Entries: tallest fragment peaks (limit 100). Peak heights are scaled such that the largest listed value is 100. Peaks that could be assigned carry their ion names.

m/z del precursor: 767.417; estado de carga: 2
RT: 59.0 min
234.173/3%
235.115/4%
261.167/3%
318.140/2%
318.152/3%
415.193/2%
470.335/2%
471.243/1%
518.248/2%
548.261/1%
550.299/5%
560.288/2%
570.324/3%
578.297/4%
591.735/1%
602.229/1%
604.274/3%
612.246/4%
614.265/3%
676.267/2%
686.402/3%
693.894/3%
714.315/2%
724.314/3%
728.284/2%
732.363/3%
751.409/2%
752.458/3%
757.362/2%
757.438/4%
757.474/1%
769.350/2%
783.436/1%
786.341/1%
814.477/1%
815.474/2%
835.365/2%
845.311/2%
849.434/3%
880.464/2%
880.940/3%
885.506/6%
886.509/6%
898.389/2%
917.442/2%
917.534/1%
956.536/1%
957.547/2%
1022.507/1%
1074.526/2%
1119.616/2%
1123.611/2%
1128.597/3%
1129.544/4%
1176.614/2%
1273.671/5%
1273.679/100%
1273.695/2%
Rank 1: unidentified
Precursor neutral mass: 1532.819 Da

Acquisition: Proteolytic enzyme: trypsin. The instrument was Q Exactive.